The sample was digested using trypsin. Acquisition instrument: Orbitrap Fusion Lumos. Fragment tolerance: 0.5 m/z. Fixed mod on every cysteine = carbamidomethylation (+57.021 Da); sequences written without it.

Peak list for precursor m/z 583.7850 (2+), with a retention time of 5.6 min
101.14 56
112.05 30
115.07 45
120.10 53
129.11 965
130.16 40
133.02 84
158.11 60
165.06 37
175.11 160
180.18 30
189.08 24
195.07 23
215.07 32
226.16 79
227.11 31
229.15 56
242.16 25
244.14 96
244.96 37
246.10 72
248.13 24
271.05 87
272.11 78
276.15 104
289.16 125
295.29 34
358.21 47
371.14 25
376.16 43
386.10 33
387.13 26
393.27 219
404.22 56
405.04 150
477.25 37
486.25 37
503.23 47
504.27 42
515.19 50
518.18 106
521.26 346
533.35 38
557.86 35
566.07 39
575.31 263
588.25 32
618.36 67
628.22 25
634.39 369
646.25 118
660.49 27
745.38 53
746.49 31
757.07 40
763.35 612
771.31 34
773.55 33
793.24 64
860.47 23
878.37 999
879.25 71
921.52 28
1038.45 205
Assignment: KCDELQFAR
Estimated confidence: 99%
Molecular formula: C49H79N15O16S; Precursor mass error: +0.4 ppm; Intensity explained: 57%; Bond coverage: 8 of 8; Observed mass: 1165.555 Da; Stretches of unproven order: none
Peak annotations: 175.11 (y1) | 246.10 (y2) | 393.27 (y3) | 521.26 (y4) | 634.39 (y5) | 763.35 (y6) | 878.37 (y7) | 1038.45 (y8) | 289.16 (b2) | 404.22 (b3) | 646.25 (b5) | 921.52 (b7) | 158.11 (y1-NH3) | 229.15 (y2-NH3) | 503.23 (y4-H2O) | 745.38 (y6-H2O) | 860.47 (y7-H2O) | 271.05 (b2-H2O) | 386.10 (b3-H2O) | 515.19 (b4-H2O) | 628.22 (b5-H2O) | 101.14 (a1) | 120.10 (F immonium) | 746.49 (y6-H2O 13C) | 879.25 (y7 13C)